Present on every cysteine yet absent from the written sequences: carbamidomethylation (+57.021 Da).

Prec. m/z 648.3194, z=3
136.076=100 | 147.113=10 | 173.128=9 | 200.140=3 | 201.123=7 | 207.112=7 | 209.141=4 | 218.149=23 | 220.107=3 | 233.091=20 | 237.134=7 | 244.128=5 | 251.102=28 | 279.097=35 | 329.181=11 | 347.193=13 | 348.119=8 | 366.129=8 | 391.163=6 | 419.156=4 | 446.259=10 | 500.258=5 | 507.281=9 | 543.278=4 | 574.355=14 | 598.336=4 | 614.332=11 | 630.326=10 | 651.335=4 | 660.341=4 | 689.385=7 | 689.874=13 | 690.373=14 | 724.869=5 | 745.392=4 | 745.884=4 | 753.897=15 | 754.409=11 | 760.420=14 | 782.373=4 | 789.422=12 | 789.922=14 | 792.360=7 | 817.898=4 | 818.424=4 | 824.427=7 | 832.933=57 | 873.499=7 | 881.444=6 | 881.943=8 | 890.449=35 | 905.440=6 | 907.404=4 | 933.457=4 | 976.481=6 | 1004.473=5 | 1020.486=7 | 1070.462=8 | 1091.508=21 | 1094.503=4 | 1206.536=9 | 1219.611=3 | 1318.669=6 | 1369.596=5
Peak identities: 147.113 (y1), 218.149 (y2), 347.193 (y3), 446.259 (y4), 574.355 (y5), 689.385 (y6), 760.420 (y7), 873.499 (y8), 689.874 (y12^2), 753.897 (y13^2), 789.422 (y14^2), 832.933 (y15^2), 890.449 (y16^2), 279.097 (b2), 366.129 (b3), 1070.462 (b9), 1369.596 (b12), 200.140 (y2-18), 201.123 (y2-17), 329.181 (y3-18), 745.392 (y13-17^2), 824.427 (y15-17^2), 881.444 (y16-18^2), 881.943 (y16-17^2), 348.119 (b3-18), 419.156 (b4-18), 251.102 (a2), 244.128 (internal DK), 136.076 (immonium Y), 690.373 (y12^2 M+1), 789.922 (y14^2 M+1)
Possible identities:
#1 YDSAQGRYELADKVEAK, 99%
Error: -3.5 ppm | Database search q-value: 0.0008 | Protein match: Glyceraldehyde-3-phosphate dehydrogenase (gap, E6MEK7) | Observed mass: 1941.936 Da | Order taken from the database: G6-E9

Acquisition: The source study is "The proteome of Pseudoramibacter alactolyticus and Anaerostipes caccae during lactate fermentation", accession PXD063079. Species in the dataset: Anaerostipes caccae and Pseudoramibacter alactolyticus. Sample conditions: material: cells; time: mid-exponential phase. The protease here was trypsin. Instrument and fragmentation method: Q Exactive, HCD.